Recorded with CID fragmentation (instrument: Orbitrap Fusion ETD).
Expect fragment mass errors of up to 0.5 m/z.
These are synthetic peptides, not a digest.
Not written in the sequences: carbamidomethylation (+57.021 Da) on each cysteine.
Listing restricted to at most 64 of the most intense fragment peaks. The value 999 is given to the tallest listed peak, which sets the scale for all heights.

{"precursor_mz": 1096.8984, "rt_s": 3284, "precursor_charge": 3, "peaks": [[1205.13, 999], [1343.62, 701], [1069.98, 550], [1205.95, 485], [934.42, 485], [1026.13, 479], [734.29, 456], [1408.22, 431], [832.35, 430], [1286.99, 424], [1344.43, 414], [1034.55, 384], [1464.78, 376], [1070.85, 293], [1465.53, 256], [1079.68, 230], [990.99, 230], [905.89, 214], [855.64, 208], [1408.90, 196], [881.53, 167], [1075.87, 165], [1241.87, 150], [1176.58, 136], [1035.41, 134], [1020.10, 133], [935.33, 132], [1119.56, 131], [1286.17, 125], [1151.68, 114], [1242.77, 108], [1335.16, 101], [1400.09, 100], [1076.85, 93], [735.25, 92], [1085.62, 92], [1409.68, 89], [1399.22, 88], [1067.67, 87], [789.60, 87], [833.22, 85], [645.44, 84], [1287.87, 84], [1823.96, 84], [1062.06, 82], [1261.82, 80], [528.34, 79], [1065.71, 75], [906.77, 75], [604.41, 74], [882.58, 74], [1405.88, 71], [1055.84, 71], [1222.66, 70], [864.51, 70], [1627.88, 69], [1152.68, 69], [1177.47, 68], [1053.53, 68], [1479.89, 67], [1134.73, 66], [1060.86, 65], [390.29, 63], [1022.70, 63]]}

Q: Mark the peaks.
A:
789.60: y7
734.29: y13 2+
832.35: y15 2+
905.89: y16 2+
934.42: y17 2+
990.99: y18 2+
1034.55: y19 2+
1069.98: y20 2+
1119.56: y21 2+
1176.58: y22 2+
1205.13: y23 2+
1286.17: y24 2+
1343.62: y25 2+
1408.22: y26 2+
1464.78: y27 2+
604.41: b5
881.53: b7
1151.68: b10
1222.66: b11
864.51: b7-NH3
1241.87: y11 or b23-H2O 2+
1399.22: y26-NH3 2+ or y26-H2O 2+
882.58: b7 isotope
1152.68: b10 isotope

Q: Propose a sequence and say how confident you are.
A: DVM[Oxidation]LENYGNVASLGFPVPKPELISQLEQGK
Conf.: 99%

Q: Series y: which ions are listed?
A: y7, y13, y15, y16, y17, y18, y19, y20, y21, y22, y23, y24, y25, y26 and y27.